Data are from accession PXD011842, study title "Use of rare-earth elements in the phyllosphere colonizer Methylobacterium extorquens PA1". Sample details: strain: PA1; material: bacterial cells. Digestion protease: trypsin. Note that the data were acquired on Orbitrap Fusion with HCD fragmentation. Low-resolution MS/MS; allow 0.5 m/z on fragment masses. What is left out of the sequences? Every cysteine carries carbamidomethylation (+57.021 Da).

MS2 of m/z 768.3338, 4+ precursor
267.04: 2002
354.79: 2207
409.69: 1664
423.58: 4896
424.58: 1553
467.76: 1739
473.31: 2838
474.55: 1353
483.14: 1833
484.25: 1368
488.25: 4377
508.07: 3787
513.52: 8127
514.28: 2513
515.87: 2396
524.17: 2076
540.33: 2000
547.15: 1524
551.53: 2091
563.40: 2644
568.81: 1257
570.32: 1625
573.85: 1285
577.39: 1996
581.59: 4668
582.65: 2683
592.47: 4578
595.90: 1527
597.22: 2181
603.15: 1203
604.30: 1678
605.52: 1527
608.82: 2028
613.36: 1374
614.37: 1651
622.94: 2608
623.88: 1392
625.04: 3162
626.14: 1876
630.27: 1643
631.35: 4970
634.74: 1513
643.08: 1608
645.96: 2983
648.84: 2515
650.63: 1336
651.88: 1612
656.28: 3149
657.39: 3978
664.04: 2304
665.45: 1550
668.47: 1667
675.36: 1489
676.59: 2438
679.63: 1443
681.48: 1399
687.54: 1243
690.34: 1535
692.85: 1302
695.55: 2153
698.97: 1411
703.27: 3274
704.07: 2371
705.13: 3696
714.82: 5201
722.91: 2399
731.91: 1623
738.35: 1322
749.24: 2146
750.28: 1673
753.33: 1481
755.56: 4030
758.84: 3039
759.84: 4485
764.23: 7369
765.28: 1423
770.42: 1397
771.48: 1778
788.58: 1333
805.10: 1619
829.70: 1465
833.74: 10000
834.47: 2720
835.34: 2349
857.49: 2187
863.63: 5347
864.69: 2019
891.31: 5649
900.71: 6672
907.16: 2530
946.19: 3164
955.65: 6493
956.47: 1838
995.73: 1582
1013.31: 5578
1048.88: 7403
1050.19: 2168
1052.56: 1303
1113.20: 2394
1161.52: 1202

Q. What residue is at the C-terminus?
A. Arginine [R].

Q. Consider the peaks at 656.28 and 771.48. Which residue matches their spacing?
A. The spacing of 115.20 matches aspartate (D), whose residue mass is 115.03.

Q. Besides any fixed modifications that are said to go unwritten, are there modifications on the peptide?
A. None to report.

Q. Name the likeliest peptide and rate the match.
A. SEHEPEHEADEDGAPQEQRQDAQGQPR (0.99)

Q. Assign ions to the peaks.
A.
* 423.58 = b7²⁺
* 483.14 = b4
* 488.25 = b8²⁺ or b13³⁺
* 513.52 = y13³⁺
* 592.47 = y10²⁺
* 645.96 = b11²⁺
* 656.28 = y6
* 703.27 = b12²⁺
* 731.91 = b13²⁺
* 764.23 = precursor-H2O⁴⁺
* 771.48 = y7
* 805.10 = y14²⁺
* 833.74 = y15²⁺
* 863.63 = y23³⁺
* 891.31 = y16²⁺ or b24³⁺
* 955.65 = y17²⁺
* 1013.31 = y18²⁺
* 1048.88 = y19²⁺
* 1113.20 = y20²⁺
* 1161.52 = b10

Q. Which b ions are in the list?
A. b4, b7, b10, b11, b12 and b13.